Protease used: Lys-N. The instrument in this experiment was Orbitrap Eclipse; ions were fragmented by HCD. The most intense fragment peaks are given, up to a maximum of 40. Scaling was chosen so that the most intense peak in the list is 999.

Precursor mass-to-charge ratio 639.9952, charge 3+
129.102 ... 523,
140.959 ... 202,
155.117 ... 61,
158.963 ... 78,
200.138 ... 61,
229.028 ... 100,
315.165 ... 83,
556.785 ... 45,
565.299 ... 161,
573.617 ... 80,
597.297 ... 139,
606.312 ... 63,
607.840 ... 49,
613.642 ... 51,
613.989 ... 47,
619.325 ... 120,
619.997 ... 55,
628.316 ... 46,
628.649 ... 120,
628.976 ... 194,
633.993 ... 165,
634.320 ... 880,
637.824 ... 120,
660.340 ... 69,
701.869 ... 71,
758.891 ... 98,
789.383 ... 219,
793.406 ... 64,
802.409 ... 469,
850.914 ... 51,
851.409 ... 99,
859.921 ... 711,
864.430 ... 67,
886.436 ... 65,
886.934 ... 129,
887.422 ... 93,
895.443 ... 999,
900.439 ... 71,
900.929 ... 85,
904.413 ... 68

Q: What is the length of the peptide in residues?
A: 17 residues.

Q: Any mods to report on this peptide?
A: None.

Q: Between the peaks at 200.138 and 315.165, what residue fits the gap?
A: A residue mass of 115.027, that of aspartate (D), matches the observed gap of 115.027.

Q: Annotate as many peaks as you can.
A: 660.34 [y6]; 789.38 [y7 +E]; 904.41 [y8 +D]; 637.82 [y11²⁺ +TRI]; 701.87 [y12²⁺ +K]; 758.89 [y13²⁺ +N]; 802.41 [y14²⁺ +S]; 859.92 [y15²⁺ +D]; 573.62 [y15³⁺]; 895.44 [y16²⁺ +A]; 597.30 [y16³⁺]; 200.14 [b2 +KA]; 315.17 [b3 +D]; 565.30 [b10²⁺]; 793.41 [y14-H2O²⁺]; 850.91 [y15-H2O²⁺]; 851.41 [y15-NH3²⁺]; 886.44 [y16-H2O²⁺]; 886.93 [y16-NH3²⁺]; 556.79 [b10-NH3²⁺]; 633.99 [p-H2O³⁺]; 634.32 [p-NH3³⁺]

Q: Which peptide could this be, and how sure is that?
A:
#1 KADSNKTRIDEANQRAT (prob. 0.99)